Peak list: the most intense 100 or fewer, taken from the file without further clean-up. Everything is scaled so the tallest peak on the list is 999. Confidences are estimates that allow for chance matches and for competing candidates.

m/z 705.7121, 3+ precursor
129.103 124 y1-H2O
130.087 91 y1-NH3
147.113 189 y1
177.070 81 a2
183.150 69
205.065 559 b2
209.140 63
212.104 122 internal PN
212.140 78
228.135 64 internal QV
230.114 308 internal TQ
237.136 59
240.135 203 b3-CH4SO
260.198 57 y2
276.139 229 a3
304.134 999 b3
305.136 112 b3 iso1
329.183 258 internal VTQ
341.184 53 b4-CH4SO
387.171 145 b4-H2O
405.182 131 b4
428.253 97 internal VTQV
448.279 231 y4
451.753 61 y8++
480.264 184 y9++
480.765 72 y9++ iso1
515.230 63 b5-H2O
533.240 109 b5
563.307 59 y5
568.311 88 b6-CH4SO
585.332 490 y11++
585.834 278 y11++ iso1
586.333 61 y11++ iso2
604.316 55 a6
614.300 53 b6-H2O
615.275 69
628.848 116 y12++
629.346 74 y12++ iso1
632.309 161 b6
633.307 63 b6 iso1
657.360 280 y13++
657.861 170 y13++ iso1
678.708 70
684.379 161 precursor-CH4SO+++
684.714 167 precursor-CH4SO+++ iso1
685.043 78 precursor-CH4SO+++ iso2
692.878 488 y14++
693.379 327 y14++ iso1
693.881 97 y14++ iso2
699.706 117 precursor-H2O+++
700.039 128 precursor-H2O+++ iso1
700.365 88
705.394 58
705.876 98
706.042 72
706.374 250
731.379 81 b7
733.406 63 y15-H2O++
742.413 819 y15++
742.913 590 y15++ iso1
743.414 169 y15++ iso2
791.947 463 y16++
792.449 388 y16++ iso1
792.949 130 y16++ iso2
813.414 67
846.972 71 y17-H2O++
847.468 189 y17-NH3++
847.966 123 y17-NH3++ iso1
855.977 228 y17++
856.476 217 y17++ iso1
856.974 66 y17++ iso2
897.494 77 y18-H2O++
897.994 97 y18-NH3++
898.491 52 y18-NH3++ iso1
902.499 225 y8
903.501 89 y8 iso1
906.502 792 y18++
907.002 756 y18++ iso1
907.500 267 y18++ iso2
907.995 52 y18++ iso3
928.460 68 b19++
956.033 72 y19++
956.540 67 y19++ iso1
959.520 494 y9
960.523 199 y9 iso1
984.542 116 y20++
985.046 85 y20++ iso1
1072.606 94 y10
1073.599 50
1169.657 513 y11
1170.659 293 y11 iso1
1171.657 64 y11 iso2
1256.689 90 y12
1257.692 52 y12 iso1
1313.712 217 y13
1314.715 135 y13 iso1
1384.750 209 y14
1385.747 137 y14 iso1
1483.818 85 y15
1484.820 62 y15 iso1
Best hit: M[Oxidation]GVTQVVAGSPIGPNKDTSIK, 0.99
Modifications: oxidation on M1; Elemental formula: C90H155N25O31S; Monoisotopic mass: 2114.1042 Da; Precursor error: +4.9 ppm; Share of listed intensity explained: 94%; Cleavages seen: 17 of 20; Source protein: 5,10-methylenetetrahydromethanopterin reductase (mer, Q6M159); Position in protein: 290-310; Organism: Methanococcus maripaludis; Measured neutral mass: 2114.114 Da; Order taken from the database: P14-K16, T18-S19

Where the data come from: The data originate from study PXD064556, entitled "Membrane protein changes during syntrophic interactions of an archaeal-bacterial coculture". Species listed for the study: Nitratidesulfovibrio vulgaris str. Hildenborough and Methanococcus maripaludis S2. The sample: material: whole cells; medium: CCMA medium, anaerobic, 37 °C; time: stationary phase. Protease used: trypsin. Mass spectrometer Orbitrap Exploris 480, fragmentation HCD.